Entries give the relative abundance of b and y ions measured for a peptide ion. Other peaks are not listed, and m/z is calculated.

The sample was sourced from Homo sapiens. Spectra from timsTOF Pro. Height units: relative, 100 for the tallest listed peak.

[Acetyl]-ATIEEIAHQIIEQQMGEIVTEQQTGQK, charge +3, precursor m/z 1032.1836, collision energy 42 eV
328.19 48 b3
332.19 44 y3
509.76 57 y9++
561.30 40 y5
566.30 12 y10++
631.34 63 b11++
659.34 35 y12++
689.36 100 y6
695.86 54 b12++
699.36 14 b6
724.86 71 y13++
759.89 79 b13++
788.89 62 y14++
818.40 50 y7
823.92 38 b14++
852.91 48 y15++
889.44 58 b15++
917.44 54 y16++
917.95 49 b16++
919.45 40 y8
982.48 42 b17++
1018.52 77 y9
1035.51 23 b9
1039.02 83 b18++
1088.55 58 b19++
1094.55 19 y19++
1131.60 19 y10
1148.59 80 b10
1163.08 26 y20++
1260.64 38 y11
1261.68 46 b11
1317.66 70 y12
1319.66 35 y23++
1331.66 13 b23++
1390.72 39 b12
1448.70 6 y13
1518.78 21 b13

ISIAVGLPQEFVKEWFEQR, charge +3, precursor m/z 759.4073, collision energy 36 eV
314.21 65 b3
385.24 61 b4
541.33 58 b6
699.35 33 y10++
765.37 33 y5
811.90 6 y12++
849.47 35 b15++
868.44 52 y13++
894.41 71 y6
896.95 85 y14++
946.49 63 y15++
982.01 82 y16++
1008.57 17 b10
1022.51 56 y7
1038.55 100 y17++
1268.64 31 y9

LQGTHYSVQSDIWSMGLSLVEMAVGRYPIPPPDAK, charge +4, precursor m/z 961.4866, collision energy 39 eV
333.18 70 y3
507.75 21 b9++
527.28 50 y5
537.28 42 b5
605.83 58 y11++
608.78 36 b11++
624.34 84 y6
665.33 45 b12++
758.36 78 b13++
801.88 100 b14++
820.93 84 y15++
834.47 29 y8
870.46 47 y16++
895.91 55 b16++
927.00 49 y17++
952.45 64 b17++
970.52 67 y18++
997.54 27 y9
1014.50 19 b9
1027.06 15 y19++
1052.51 41 b19++
1055.57 59 y20++
1102.05 42 b20++
1121.09 38 y21++
1164.61 86 y22++
1216.56 68 b11
1257.65 57 y23++
1314.19 59 y24++
1329.64 37 b12

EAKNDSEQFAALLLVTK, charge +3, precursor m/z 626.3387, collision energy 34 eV
347.23 41 y3
443.22 15 b4
451.70 100 b8++
460.31 36 y4
488.32 21 y9++
525.23 34 b9++
558.25 44 b5
560.75 51 b10++
573.40 20 y5
645.28 40 b6
660.38 31 y12++
686.48 51 y6
757.52 67 y7
774.33 7 b7
828.56 31 y8
838.96 55 y15++
902.39 25 b8
975.62 25 y9
1049.45 4 b9
1191.53 30 b11

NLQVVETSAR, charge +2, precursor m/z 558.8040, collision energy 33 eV
333.19 100 y3
434.24 37 y4
563.28 69 y5
662.35 63 y6
761.42 95 y7
889.47 36 y8